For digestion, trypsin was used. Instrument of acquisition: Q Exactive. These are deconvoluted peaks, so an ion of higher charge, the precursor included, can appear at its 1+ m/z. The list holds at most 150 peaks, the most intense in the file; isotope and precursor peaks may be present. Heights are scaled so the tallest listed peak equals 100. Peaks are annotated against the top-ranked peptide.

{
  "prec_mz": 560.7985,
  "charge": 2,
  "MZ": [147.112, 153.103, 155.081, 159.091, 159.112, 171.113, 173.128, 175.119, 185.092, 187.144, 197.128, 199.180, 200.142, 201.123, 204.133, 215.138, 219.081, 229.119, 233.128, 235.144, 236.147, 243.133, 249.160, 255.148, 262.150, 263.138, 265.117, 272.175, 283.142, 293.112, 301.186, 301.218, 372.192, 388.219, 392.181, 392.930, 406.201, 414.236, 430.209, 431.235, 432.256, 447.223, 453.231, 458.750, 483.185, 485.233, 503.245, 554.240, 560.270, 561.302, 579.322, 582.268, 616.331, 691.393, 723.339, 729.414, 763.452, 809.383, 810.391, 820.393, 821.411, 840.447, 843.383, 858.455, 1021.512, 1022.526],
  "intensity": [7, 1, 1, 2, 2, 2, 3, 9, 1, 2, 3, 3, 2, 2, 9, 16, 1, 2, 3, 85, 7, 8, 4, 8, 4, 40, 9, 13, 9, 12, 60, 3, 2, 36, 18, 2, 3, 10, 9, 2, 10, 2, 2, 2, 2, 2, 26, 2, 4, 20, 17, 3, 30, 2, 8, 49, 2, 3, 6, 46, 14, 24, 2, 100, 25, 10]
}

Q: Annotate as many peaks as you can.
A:
  147.11 y1 +K
  204.13 y2 +G
  301.19 y3 +P
  388.22 y4 +S
  503.25 y5 +D
  616.33 y6 +L
  729.41 y7 +L
  858.46 y8 +E
  1021.51 y9 +Y
  263.14 b2 +VY
  392.18 b3 +E
  485.23 y5-H2O
  840.45 y8-H2O
  235.14 a2
  155.08 int. PG
  185.09 int. SP
  201.12 int. LD-CO
  215.14 int. EL-CO
  229.12 int. LD
  243.13 int. EL
  265.12 int. YE-CO
  293.11 int. YE
  236.15 a2 iso1

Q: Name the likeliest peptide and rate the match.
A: {"VYELLDSPGK": "99%"}